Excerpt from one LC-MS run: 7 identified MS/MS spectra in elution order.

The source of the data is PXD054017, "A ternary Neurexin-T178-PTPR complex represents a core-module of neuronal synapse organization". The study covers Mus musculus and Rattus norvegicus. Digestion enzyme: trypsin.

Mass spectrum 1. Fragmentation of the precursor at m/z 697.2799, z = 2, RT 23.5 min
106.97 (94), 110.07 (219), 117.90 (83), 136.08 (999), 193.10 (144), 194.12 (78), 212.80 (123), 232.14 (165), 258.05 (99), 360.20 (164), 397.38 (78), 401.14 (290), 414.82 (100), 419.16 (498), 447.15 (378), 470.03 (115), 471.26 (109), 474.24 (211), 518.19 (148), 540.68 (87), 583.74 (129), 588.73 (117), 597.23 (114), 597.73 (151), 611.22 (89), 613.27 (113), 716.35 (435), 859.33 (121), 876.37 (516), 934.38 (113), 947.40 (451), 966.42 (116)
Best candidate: (-17.03)-QDGYAC(+57.02)NQNQGR
Conf.: 99%
Mods: cyclisation to pyroglutamate on the N-terminus and carbamidomethylation on C6 | Precursor mass error: -1.7 ppm | Order not fixed by the main ion series: Q1-Y4, N7-Q8, G11-R12
Matched peaks: imm(Y) (136.08), y7 (876.37), a4 (419.16), y8 (947.40), y6 (716.35), b4 (447.15), y4 (474.24), y2 (232.14), y3 (360.20), b5 (518.19), y7-NH3 (859.33)

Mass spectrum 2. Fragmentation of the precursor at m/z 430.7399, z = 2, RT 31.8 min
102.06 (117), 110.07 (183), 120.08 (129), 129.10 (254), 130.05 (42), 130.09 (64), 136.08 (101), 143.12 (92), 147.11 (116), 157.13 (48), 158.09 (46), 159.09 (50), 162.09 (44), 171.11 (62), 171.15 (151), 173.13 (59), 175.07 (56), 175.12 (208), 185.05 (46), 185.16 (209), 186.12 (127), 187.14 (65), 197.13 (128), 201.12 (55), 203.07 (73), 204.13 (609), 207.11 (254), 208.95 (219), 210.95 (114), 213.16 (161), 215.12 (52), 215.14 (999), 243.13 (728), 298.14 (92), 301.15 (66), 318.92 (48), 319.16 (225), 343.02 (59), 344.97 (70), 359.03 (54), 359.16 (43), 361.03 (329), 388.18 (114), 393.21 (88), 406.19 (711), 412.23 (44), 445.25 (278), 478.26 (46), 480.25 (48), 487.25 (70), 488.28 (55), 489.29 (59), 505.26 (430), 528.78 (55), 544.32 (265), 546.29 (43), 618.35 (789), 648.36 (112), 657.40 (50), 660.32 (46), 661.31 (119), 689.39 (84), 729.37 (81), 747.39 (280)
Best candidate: LEIVSDGK
Conf.: 99%
Mods: none | Precursor mass error: +0.2 ppm | Order not fixed by the main ion series: none
Matched peaks: a2 (215.14), y6 (618.35), b2 (243.13), y4 (406.19), y2 (204.13), y5 (505.26), y7 (747.39), y1-H2O (129.10), y3 (319.16), int. IV-CO (185.16), int. IV (213.16), y2-H2O (186.12), imm(E) (102.06), y1 (147.11), y4-H2O (388.18), y7-H2O (729.37), int. SD (203.07), y5-H2O (487.25), y3-H2O (301.15), y1-NH3 (130.09), int. SD-CO (175.07), int. SD-H2O (185.05), int. VSDG (359.16)

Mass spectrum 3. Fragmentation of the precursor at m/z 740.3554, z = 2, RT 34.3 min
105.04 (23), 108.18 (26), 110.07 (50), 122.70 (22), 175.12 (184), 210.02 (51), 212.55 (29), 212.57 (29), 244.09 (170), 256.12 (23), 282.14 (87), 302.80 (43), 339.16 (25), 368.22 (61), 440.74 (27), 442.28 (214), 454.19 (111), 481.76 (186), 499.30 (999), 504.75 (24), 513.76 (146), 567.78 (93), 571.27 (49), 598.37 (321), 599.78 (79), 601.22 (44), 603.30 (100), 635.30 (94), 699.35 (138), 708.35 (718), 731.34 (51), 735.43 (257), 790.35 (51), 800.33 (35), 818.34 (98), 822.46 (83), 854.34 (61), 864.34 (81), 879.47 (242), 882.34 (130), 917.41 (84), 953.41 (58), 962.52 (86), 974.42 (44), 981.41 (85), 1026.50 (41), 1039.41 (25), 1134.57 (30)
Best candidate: (-17.03)-QVAGDM(+15.99)GSHVGPGIR
Conf.: 99%
Mods: cyclisation to pyroglutamate on the N-terminus and oxidation on M6 | Precursor mass error: +1.8 ppm | Source protein: Transmembrane protein 132A (Tmem132a, Q80WF4) | Protein positions: 791-805 | Order not fixed by the main ion series: Q1-V2, P12-I14
Matched peaks: y5 (499.30), prec-CH4SO++ (708.35), y6 (598.37), y7 (735.43), y9 (879.47), y4 (442.28), y10-CH4SO++ (481.76), y1 (175.12), int. AGD (244.09), y10++ (513.76), b9 (882.34), b5 (454.19), y13-CH4SO++ (603.30), b9-CH4SO (818.34), y13++ (635.30), y12-CH4SO++ (567.78), b3 (282.14), y10-CH4SO (962.52), b10 (981.41), b10-CH4SO (917.41), y8 (822.46), b9-H2O (864.34), y12++ (599.78), a9 (854.34), y7++ (368.22), a10 (953.41), prec-H2O++ (731.34), imm(H) (110.07), y11++ (571.27), b11-CH4SO (974.42), y12-CH4SO (1134.57), b4 (339.16), y10-H2O++ (504.75)

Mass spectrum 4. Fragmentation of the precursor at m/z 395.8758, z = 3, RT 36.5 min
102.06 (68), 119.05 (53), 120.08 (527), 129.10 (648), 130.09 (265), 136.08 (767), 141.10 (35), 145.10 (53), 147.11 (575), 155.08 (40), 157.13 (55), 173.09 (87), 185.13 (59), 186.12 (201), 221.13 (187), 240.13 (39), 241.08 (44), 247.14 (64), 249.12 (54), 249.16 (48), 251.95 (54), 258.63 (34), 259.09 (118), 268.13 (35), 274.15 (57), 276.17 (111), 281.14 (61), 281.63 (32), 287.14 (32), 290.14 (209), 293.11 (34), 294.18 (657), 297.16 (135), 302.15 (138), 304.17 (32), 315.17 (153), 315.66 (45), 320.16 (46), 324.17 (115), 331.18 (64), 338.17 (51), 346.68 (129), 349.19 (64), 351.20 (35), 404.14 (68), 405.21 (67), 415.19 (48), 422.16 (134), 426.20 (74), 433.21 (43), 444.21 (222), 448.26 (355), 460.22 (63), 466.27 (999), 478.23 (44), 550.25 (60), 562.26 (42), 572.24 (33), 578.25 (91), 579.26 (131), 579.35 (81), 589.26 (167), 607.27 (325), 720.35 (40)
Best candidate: GKEEYIATFK
Conf.: 99%
Mods: none | Precursor mass error: -1.8 ppm | Order not fixed by the main ion series: G1-K2, A7-T8
Matched peaks: y4 (466.27), imm(Y) (136.08), y2 (294.18), y1-H2O (129.10), y1 (147.11), imm(F) (120.08), y4-H2O (448.26), b5 (607.27), y1-NH3 (130.09), b4 (444.21), b2 (186.12), int. TF-CO (221.13), b5-H2O (589.26), b3 (315.17), int. ATF-H2O (302.15), b3-H2O (297.16), int. EEY (422.16), int. EE (259.09), y2-H2O (276.17), int. AT (173.09), y5 (579.35), b4-H2O (426.20), imm(E) (102.06), int. EEY-H2O (404.14), int. KEEY (550.25), int. IA (185.13), int. IA-CO (157.13), int. TF (249.12), int. AT-CO (145.10), int. ATF (320.16), int. EE-H2O (241.08), int. AT-H2O (155.08), int. EY (293.11)

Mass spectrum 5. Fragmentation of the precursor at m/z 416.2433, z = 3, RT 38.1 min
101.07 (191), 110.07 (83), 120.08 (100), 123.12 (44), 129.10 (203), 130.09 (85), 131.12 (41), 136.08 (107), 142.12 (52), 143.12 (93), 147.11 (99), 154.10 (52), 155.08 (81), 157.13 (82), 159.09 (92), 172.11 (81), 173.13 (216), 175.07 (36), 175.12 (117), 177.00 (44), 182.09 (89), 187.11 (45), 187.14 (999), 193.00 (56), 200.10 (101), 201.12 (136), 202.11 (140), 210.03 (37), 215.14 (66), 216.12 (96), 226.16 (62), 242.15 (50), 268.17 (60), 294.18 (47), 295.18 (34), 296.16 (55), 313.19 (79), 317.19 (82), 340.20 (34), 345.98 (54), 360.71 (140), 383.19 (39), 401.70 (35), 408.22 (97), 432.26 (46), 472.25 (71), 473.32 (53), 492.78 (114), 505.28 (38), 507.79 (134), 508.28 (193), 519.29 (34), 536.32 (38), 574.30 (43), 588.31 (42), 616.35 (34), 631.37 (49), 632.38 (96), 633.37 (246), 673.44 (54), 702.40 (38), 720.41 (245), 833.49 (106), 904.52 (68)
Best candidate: TLQAISPKNFK
Conf.: 99%
Mods: none | Precursor mass error: -0.0 ppm | Order not fixed by the main ion series: T1-L2
Matched peaks: a2 (187.14), y5 (633.37), y6 (720.41), int. IS-CO (173.13), y1-H2O (129.10), y9-NH3++ (508.28), imm(Q) (101.07), y6++ (360.71), int. IS (201.12), y9-H2O++ (507.79), y7 (833.49), int. QA (200.10), imm(F) (120.08), y1 (147.11), y3 (408.22), y1-NH3 (130.09), y5++ (317.19), int. QA-CO (172.11), int. LQA (313.19), y8 (904.52), b2 (215.14), int. PK (226.16), int. LQ (242.15), y2 (294.18), y4 (536.32), y6-H2O (702.40), y4-NH3 (519.29), int. PKN (340.20), y5-NH3 (616.35)

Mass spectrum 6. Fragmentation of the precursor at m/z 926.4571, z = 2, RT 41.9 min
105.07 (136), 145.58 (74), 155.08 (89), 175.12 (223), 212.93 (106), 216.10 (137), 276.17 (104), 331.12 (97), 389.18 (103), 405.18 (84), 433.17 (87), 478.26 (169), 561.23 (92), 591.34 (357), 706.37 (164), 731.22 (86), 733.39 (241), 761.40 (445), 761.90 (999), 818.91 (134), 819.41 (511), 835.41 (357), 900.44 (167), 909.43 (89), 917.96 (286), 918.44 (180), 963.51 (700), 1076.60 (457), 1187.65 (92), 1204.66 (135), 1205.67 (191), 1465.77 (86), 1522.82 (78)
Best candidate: SQDGPYQIKEDITTTR
Conf.: 99%
Mods: none | Precursor mass error: -0.7 ppm | Order not fixed by the main ion series: S1-Q2, G4-Y6
Matched peaks: y8 (963.51), y9 (1076.60), y13++ (761.40), y5 (591.34), y7 (835.41), prec-NH3++ (917.96), y1 (175.12), y10 13C (1205.67), y4 (478.26), y6 (706.37), b2 (216.10), y10 (1204.66), y14++ (818.91), y2 (276.17), int. PYQ (389.18), b3 (331.12), int. GP (155.08)

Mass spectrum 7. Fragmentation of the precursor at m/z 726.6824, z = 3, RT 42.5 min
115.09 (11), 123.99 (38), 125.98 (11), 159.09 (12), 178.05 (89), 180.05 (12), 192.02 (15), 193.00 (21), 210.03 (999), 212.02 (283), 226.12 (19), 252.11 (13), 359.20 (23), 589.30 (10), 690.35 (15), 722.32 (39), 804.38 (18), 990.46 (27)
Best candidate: NHLDQNPQLQWNTTEPSR
Conf.: 90%
Mods: none | Precursor mass error: +0.2 ppm | Order not fixed by the main ion series: N1-H2, L3-N6, P7-Q10, T14-E15, P16-R18
Matched peaks: b6 (722.32), y8 (990.46), y3 (359.20), y7 (804.38), y6 (690.35), b2 (252.11), imm(W) (159.09), y5 (589.30)